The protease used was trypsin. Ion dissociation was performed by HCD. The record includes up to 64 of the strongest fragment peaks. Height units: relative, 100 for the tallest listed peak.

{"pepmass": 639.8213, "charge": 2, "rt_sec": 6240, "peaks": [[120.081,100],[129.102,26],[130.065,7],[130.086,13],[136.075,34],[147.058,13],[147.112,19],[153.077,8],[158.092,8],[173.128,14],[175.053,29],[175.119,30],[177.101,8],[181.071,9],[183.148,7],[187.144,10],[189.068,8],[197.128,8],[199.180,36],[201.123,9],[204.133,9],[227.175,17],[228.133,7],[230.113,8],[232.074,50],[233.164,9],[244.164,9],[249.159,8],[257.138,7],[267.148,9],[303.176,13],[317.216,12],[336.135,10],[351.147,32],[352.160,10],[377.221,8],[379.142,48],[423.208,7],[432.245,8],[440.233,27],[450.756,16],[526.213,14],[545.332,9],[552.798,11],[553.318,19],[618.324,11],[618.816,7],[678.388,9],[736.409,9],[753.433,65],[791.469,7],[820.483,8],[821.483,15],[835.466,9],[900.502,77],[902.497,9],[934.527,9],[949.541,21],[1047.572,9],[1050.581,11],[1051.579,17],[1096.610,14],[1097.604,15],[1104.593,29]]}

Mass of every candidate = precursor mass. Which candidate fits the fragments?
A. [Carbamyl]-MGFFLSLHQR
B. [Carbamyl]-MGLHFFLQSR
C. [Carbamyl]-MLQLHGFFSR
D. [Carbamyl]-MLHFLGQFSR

A
A count of matched b and y ions gives 15 for A, 6 for B, 4 for C and 4 for D.

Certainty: 99%
Peaks accounted for: Imm-F 120.081 | y7 900.502 | y6 753.433 | b2 232.074 | b3 379.142 | a3 351.147 | y1 175.119 | b1 175.053 | y9 1104.593 | y3 440.233 | y4 553.318 | y7^2+ 450.756 | int LS-CO 173.128 | b4 526.213 | a1 147.058 | y2 303.176 | y9^2+ 552.798 | y8 1047.572 | y6-NH3 736.409 | int LS 201.123 | y1-NH3 158.092 | y6^2+ 377.221 | y3-NH3 423.208